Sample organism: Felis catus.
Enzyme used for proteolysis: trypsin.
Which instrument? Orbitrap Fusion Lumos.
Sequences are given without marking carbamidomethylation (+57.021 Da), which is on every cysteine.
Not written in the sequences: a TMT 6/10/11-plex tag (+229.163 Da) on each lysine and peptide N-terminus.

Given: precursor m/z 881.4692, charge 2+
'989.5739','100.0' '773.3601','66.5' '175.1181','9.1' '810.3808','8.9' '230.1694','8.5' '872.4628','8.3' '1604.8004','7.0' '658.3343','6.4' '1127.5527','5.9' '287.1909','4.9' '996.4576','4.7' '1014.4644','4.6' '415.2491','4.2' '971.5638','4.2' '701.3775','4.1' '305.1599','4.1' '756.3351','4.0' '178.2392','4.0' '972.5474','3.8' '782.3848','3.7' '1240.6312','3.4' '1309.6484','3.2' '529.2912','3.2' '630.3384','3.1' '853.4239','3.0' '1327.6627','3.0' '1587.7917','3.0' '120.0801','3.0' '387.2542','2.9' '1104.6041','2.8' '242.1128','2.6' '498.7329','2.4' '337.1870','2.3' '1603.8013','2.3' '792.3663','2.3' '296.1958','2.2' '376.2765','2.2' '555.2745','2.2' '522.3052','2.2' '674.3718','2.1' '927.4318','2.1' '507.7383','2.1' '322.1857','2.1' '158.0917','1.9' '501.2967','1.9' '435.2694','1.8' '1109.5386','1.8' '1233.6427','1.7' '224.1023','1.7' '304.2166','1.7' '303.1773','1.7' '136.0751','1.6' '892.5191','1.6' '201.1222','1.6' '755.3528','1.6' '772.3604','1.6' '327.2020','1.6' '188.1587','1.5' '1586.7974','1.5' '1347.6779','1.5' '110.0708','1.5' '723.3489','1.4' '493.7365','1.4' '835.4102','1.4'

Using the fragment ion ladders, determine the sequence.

The precursor's neutral mass is 1760.924 Da, given m/z 881.4692 and charge 2+.

Starting from water plus a proton (19.018), the y series reads from the C-terminus:
y1 175.1181: +156.1003 = R
y2 322.1857: +147.0676 = F
y3 435.2694: +113.0837 = L/I
y4 522.3052: +87.0358 = S
y 892.5191: +370.2139 = a gap, left open
y 989.5739: +97.0548 = P
y 1104.6041: +115.0302 = D
y 1233.6427: +129.0386 = E
y 1347.6779: +114.0352 = N
Subtract the last y ion from the whole peptide (MH+): 414.25 = a gap that fits A + N, or G + Q, after taking off the terminal +229.16 (order open)

b series read N-terminus first; origin at a proton (1.007):
b1 287.1909: +286.1836 = G with the terminal +229.16
b2 415.2491: +128.0582 = Q
b3 529.2912: +114.0421 = N
b4 658.3343: +129.0431 = E
b5 773.3601: +115.0258 = D
b7 927.4318: +154.0717 = a gap that fits G + P (order open)
b8 1014.4644: +87.0326 = S
b9 1127.5527: +113.0883 = L/I
b10 1240.6312: +113.0785 = L/I
b11 1327.6627: +87.0315 = S
The whole peptide (MH+ - H2O) lies 416.26 above the last b ion, matching a gap, left open

Given the precursor mass, the b ion at 927.4318 and the y ion at 892.5191 break bonds that are 57.01 apart: G

The assignment is GQNEDPGSLLSLFR, and calculation gives its mass as 1760.926 Da. Telling L from I takes more than these masses.

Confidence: 99%
Labelled peaks:
120.08 imm(F)
158.09 y1-NH3
175.12 y1
201.12 int(SL)
224.10 int(PGS-H2O)
230.17 whole tag
242.11 int(PGS)
287.19 b1
305.16 y2-NH3
322.19 y2
387.25 a2
415.25 b2
435.27 y3
501.30 a3
522.31 y4
529.29 b3
630.34 a4
658.33 b4
755.35 b5-H2O
756.34 b5-NH3
773.36 b5
872.46 precursor-H2O++
892.52 y8
927.43 b7
971.56 y9-H2O
972.55 y9-NH3
989.57 y9
996.46 b8-H2O
1014.46 b8
1104.60 y10
1109.54 b9-H2O
1127.55 b9
1233.64 y11
1240.63 b10
1309.65 b11-H2O
1327.66 b11
1347.68 y12